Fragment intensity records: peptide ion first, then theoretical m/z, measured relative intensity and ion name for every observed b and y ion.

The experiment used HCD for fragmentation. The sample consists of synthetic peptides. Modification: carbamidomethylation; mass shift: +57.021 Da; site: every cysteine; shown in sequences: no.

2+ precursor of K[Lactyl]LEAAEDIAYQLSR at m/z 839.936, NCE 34
mz[175.119]=32 = y(1)
mz[262.151]=12 = y(2)
mz[314.207]=50 = b(2)
mz[375.235]=12 = y(3)
mz[443.250]=58 = b(3)
mz[503.294]=14 = y(4)
mz[514.287]=10 = b(4)
mz[585.324]=6 = b(5)
mz[666.357]=21 = y(5)
mz[714.367]=3 = b(6)
mz[737.394]=38 = y(6)
mz[850.478]=46 = y(7)
mz[965.505]=41 = y(8)
mz[1094.548]=56 = y(9)
mz[1165.585]=67 = y(10)
mz[1236.622]=66 = y(11)
mz[1365.664]=100 = y(12)
mz[1478.749]=21 = y(13)

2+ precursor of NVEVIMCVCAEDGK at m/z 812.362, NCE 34
mz[147.113]=31 = y(1)
mz[204.134]=15 = y(2)
mz[214.119]=100 = b(2)
mz[319.161]=13 = y(3)
mz[343.161]=93 = b(3)
mz[442.230]=28 = b(4)
mz[448.204]=11 = y(4)
mz[519.241]=13 = y(5)
mz[679.272]=30 = y(6)
mz[778.340]=17 = y(7)
mz[938.371]=29 = y(8)
mz[1069.411]=47 = y(9)
mz[1182.495]=30 = y(10)
mz[1281.564]=16 = y(11)
mz[1410.606]=15 = y(12)

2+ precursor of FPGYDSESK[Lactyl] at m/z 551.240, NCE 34
mz[245.128]=11 = b(2)
mz[302.150]=3 = b(3)
mz[435.209]=4 = y(3)
mz[477.706]=100 = y(8)^2
mz[522.241]=21 = y(4)
mz[637.268]=19 = y(5)
mz[800.331]=17 = y(6)
mz[857.352]=87 = y(7)
mz[954.405]=26 = y(8)

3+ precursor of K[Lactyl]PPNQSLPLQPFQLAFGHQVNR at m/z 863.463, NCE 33
mz[175.119]=18 = y(1)
mz[289.162]=5 = y(2)
mz[298.176]=22 = b(2)
mz[327.178]=7 = y(5)^2
mz[388.230]=7 = y(3)
mz[395.229]=6 = b(3)
mz[419.227]=4 = b(7)^2
mz[429.222]=4 = y(7)^2
mz[464.741]=5 = y(8)^2
mz[467.753]=5 = b(8)^2
mz[516.289]=14 = y(4)
mz[585.312]=4 = y(10)^2
mz[637.330]=36 = b(5)
mz[653.348]=13 = y(5)
mz[658.847]=5 = y(11)^2
mz[707.373]=30 = y(12)^2
mz[710.369]=48 = y(6)
mz[724.362]=8 = b(6)
mz[837.446]=51 = b(7)
mz[857.438]=56 = y(7)
mz[876.471]=18 = y(15)^2
mz[928.475]=67 = y(8)
mz[976.529]=13 = y(17)^2
mz[1041.559]=45 = y(9)
mz[1047.583]=5 = b(9)
mz[1146.106]=9 = y(20)^2
mz[1169.617]=30 = y(10)
mz[1175.642]=24 = b(10)
mz[1316.686]=14 = y(11)
mz[1413.739]=100 = y(12)
mz[1541.797]=9 = y(13)
mz[1751.934]=19 = y(15)

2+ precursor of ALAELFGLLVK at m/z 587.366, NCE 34
mz[147.113]=17 = y(1)
mz[185.128]=100 = b(2)
mz[246.181]=18 = y(2)
mz[256.166]=28 = b(3)
mz[359.265]=27 = y(3)
mz[385.208]=14 = b(4)
mz[395.265]=1 = y(7)^2
mz[472.349]=9 = y(4)
mz[529.371]=43 = y(5)
mz[676.439]=64 = y(6)
mz[702.382]=1 = b(7)
mz[789.523]=59 = y(7)
mz[815.466]=1 = b(8)
mz[918.566]=45 = y(8)
mz[989.603]=95 = y(9)
mz[1102.687]=2 = y(10)

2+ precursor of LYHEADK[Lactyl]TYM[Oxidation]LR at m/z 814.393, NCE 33
mz[175.119]=33 = y(1)
mz[288.203]=8 = y(2)
mz[414.214]=100 = b(3)
mz[543.256]=32 = b(4)
mz[598.302]=13 = y(4)
mz[614.293]=12 = b(5)
mz[676.319]=69 = y(10)^2
mz[699.349]=13 = y(5)
mz[729.320]=11 = b(6)
mz[757.851]=11 = y(11)^2
mz[899.466]=26 = y(6)
mz[929.436]=7 = b(7)
mz[1014.492]=25 = y(7)
mz[1085.530]=61 = y(8)
mz[1214.572]=58 = y(9)
mz[1351.631]=10 = y(10)

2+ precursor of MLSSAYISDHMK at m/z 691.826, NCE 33
mz[147.113]=10 = y(1)
mz[245.132]=40 = b(2)
mz[278.153]=6 = y(2)
mz[332.164]=24 = b(3)
mz[415.212]=32 = y(3)
mz[447.213]=2 = y(7)^2
mz[482.731]=3 = y(8)^2
mz[490.233]=3 = b(5)
mz[526.247]=2 = y(9)^2
mz[530.239]=11 = y(4)
mz[569.763]=3 = y(10)^2
mz[617.271]=44 = y(5)
mz[730.355]=35 = y(6)
mz[893.419]=48 = y(7)
mz[964.456]=28 = y(8)
mz[968.439]=2 = b(9)
mz[1051.488]=33 = y(9)
mz[1105.498]=2 = b(10)
mz[1138.520]=100 = y(10)
mz[1251.604]=14 = y(11)

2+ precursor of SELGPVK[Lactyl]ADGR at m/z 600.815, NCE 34
mz[175.119]=100 = y(1)
mz[217.082]=29 = b(2)
mz[232.140]=12 = y(2)
mz[330.166]=10 = b(3)
mz[359.198]=3 = y(6)^2
mz[407.725]=12 = y(7)^2
mz[418.204]=8 = y(4)
mz[436.235]=27 = y(8)^2
mz[492.777]=4 = y(9)^2
mz[583.309]=8 = b(6)
mz[618.321]=17 = y(5)
mz[717.389]=6 = y(6)
mz[814.442]=24 = y(7)
mz[871.463]=38 = y(8)
mz[984.547]=13 = y(9)

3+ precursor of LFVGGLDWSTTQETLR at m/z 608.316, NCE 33
mz[175.119]=73 = y(1)
mz[261.160]=100 = b(2)
mz[360.228]=8 = b(3)
mz[389.251]=25 = y(3)
mz[474.271]=7 = b(5)
mz[518.293]=45 = y(4)
mz[646.352]=67 = y(5)
mz[702.382]=10 = b(7)
mz[747.400]=75 = y(6)
mz[848.447]=61 = y(7)
mz[935.479]=68 = y(8)
mz[1121.559]=18 = y(9)
mz[1236.585]=15 = y(10)

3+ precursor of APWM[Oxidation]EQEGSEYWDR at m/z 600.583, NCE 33
mz[169.097]=24 = b(2)
mz[175.119]=100 = y(1)
mz[290.146]=4 = y(2)
mz[355.176]=20 = b(3)
mz[476.225]=7 = y(3)
mz[639.289]=17 = y(4)
mz[649.768]=2 = y(10)^2
mz[723.286]=41 = y(11)^2
mz[768.331]=3 = y(5)
mz[816.325]=84 = y(12)^2
mz[864.852]=16 = y(13)^2

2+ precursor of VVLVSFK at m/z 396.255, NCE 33
mz[147.113]=55 = y(1)
mz[199.144]=33 = b(2)
mz[294.181]=54 = y(2)
mz[312.228]=4 = b(3)
mz[381.213]=100 = y(3)
mz[480.282]=32 = y(4)
mz[593.366]=66 = y(5)
mz[692.434]=19 = y(6)